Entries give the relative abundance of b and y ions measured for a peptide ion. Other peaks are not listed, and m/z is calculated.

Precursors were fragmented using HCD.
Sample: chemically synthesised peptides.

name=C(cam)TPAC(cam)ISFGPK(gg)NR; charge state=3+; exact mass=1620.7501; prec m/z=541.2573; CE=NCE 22
ProductMz, Rel. Int. %, label
175.119, 2, y1
262.086, 26, b2
314.680, 6, y4(2+)
343.191, 9, y5(2+)
416.725, 5, y6(2+)
430.175, 1, b4
460.241, 3, y7(2+)
516.783, 1, y8(2+)
590.206, 5, b5
596.798, 3, y9(2+)
628.353, 12, y4
632.317, 2, y10(2+)
680.843, 100, y11(2+)
685.374, 18, y5
703.290, 2, b6
731.367, 2, y12(2+)
790.322, 3, b7
832.442, 8, y6
919.474, 8, y7
1032.558, 1, y8

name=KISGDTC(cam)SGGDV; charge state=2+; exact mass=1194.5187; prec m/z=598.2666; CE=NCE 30
ProductMz, Rel. Int. %, label
118.086, 49, y1
233.113, 55, y2
242.186, 16, b2
290.135, 6, y3
329.218, 9, b3
347.156, 7, y4
434.188, 17, y5
501.267, 19, b5
539.727, 18, b11(2+)
602.314, 17, b6
762.345, 39, b7
849.377, 35, b8
906.399, 22, b9
954.347, 8, y10
963.420, 39, b10
1078.447, 100, b11

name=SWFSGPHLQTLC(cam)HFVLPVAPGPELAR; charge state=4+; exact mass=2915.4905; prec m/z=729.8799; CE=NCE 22
ProductMz, Rel. Int. %, label
274.119, 7, b2
293.171, 4, y5(2+)
370.208, 100, y7(2+)
405.727, 15, y8(2+)
503.788, 2, y10(2+)
585.336, 8, y5
637.651, 5, b16(3+)
642.357, 8, y6
670.001, 9, b17(3+)
703.024, 2, b18(3+)
726.703, 3, b19(3+)
739.410, 39, y7
810.447, 5, y8
832.778, 2, y23(3+)
849.896, 1, b14(2+)
881.800, 9, y24(3+)
899.430, 6, b15(2+)
955.972, 38, b16(2+)
1004.499, 1, b17(2+)
1006.568, 3, y10
1054.033, 28, b18(2+)
1089.551, 50, b19(2+)

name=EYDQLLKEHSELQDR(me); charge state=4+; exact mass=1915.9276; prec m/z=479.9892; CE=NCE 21
ProductMz, Rel. Int. %, label
189.135, 2, y1
216.614, 2, y3(2+)
304.162, 15, y2
385.863, 5, y9(3+)
386.193, 2, b9(3+)
423.558, 10, y10(3+)
432.220, 14, y3
461.253, 26, y11(3+)
503.939, 22, y12(3+)
542.281, 100, y13(3+)
545.304, 4, y4
578.291, 3, y9(2+)
596.636, 9, y14(3+)
634.833, 3, y10(2+)
674.347, 1, y5
691.375, 3, y11(2+)
743.365, 3, b12(2+)

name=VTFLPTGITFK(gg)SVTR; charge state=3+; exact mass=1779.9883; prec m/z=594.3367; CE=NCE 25
ProductMz, Rel. Int. %, label
201.123, 12, b2
276.167, 1, y2
348.192, 5, b3
426.240, 2, y6(2+)
461.276, 3, b4
462.267, 4, y4
476.764, 3, y7(2+)
561.817, 1, y9(2+)
612.341, 2, y10(2+)
660.867, 100, y11(2+)
704.405, 3, y5
717.409, 19, y12(2+)
790.943, 18, y13(2+)
841.467, 7, y14(2+)
851.473, 3, y6
952.521, 6, y7
1122.627, 2, y9
1320.727, 4, y11

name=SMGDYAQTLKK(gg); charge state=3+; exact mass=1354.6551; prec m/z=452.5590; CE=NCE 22
ProductMz, Rel. Int. %, label
219.080, 35, b2
261.156, 15, y1
302.195, 7, y4(2+)
366.224, 5, y5(2+)
389.251, 23, y2
391.128, 7, b4
401.743, 5, y6(2+)
483.274, 17, y7(2+)
502.335, 32, y3
540.788, 15, y8(2+)
554.192, 15, b5
569.299, 100, y9(2+)
603.382, 73, y4
625.229, 13, b6
634.819, 7, y10(2+)
731.441, 35, y5
753.287, 6, b7
802.478, 27, y6

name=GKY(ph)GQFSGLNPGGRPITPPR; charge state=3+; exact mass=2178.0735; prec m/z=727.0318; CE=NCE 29
ProductMz, Rel. Int. %, label
175.119, 4, y1
186.124, 33, b2
369.224, 6, y3
429.153, 34, b3
486.175, 4, b4
524.307, 65, y10(2+)
581.328, 25, y11(2+)
614.233, 17, b5
637.870, 8, y12(2+)
666.381, 52, y13(2+)
680.409, 25, y6
709.897, 88, y14(2+)
750.343, 23, b14(2+)
761.302, 13, b6
783.431, 81, y15(2+)
847.460, 25, y16(2+)
875.971, 100, y17(2+)
997.486, 90, y18(2+)
1018.439, 11, b9
1132.482, 19, b10

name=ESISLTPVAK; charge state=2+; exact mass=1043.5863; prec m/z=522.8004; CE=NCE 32
ProductMz, Rel. Int. %, label
147.113, 5, y1
217.082, 18, b2
218.150, 15, y2
317.218, 3, y3
330.166, 2, b3
414.271, 67, y4
414.763, 3, y8(2+)
417.198, 2, b4
515.319, 57, y5
628.403, 31, y6
715.435, 100, y7
828.519, 14, y8
915.551, 3, y9

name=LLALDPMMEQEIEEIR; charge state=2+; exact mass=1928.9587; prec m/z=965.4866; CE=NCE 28
ProductMz, Rel. Int. %, label
175.119, 10, y1
227.175, 57, b2
288.203, 9, y2
298.213, 80, b3
411.297, 10, b4
417.246, 8, y3
526.324, 37, b5
546.288, 14, y4
659.372, 7, y5
702.828, 57, y11(2+)
754.417, 3, b7
760.342, 11, y12(2+)
788.415, 7, y6
816.884, 2, y13(2+)
852.403, 5, y14(2+)
885.457, 3, b8
908.945, 2, y15(2+)
916.473, 14, y7
1014.500, 2, b9
1045.516, 20, y8
1176.557, 16, y9
1307.597, 6, y10
1404.650, 100, y11
1519.677, 29, y12
1632.761, 5, y13
1703.798, 4, y14

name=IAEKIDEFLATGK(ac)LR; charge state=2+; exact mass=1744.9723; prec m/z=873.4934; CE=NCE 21
ProductMz, Rel. Int. %, label
175.119, 10, y1
314.171, 9, b3
442.266, 10, b4
515.330, 40, y4
555.350, 57, b5
616.378, 43, y5
670.377, 16, b6
687.415, 59, y6
716.912, 36, y12(2+)
781.433, 47, y13(2+)
799.420, 32, b7
800.499, 33, y7
816.951, 14, y14(2+)
946.488, 27, b8
947.567, 45, y8
1059.572, 38, b9
1076.610, 32, y9
1130.609, 29, b10
1191.637, 100, y10
1231.657, 13, b11
1304.721, 50, y11

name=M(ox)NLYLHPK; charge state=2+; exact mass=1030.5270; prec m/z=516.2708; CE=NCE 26
ProductMz, Rel. Int. %, label
147.113, 4, y1
244.166, 92, y2
262.086, 67, b2
375.170, 48, b3
381.224, 29, y3
385.732, 3, y6(2+)
442.753, 2, y7(2+)
494.309, 37, y4
538.233, 12, b4
651.317, 8, b5
657.372, 100, y5
770.456, 62, y6
788.376, 29, b6
884.499, 25, y7

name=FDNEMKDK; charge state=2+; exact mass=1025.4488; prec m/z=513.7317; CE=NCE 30
ProductMz, Rel. Int. %, label
147.113, 46, y1
262.140, 34, y2
263.103, 60, b2
377.146, 11, b3
382.684, 28, y6(2+)
390.235, 19, y3
440.197, 28, y7(2+)
506.188, 13, b4
521.275, 45, y4
650.318, 22, y5
764.361, 100, y6
879.388, 97, y7